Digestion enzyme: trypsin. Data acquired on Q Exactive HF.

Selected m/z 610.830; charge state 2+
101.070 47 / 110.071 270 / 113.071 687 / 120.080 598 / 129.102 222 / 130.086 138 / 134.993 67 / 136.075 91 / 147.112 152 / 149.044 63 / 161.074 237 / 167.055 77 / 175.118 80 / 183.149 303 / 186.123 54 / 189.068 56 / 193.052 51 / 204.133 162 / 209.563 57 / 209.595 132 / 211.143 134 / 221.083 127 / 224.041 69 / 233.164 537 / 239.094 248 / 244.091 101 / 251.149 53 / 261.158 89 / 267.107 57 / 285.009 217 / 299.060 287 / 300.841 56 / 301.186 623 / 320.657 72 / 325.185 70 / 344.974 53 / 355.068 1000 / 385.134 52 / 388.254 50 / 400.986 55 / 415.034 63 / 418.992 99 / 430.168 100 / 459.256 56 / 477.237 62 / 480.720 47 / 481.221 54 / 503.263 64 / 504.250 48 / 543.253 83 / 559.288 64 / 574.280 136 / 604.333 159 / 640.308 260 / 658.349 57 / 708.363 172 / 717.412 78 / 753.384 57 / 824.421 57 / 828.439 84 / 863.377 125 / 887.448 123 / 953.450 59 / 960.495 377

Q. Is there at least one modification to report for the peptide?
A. None.

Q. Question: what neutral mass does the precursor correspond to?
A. Neutral mass: 1219.645 Da; formula: (m/z − 1.00728) × 2.

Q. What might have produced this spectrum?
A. FIDQLTDQLK - high

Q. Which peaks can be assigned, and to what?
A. 147.11 is y1, 388.25 is y3, 604.33 is y5, 717.41 is y6, 960.50 is y8, 261.16 is b2, 504.25 is b4, 129.10 is y1-H2O, 130.09 is y1-NH3, 828.44 is y7-NH3, 233.16 is a2, 101.07 is Imm-Q, 120.08 is Imm-F

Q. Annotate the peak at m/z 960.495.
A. Peak at m/z 960.495, assigned y8: the last 8 residues (DQLTDQLK), charge 1+.

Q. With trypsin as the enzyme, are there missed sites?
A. No missed sites.

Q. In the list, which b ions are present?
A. b2 and b4.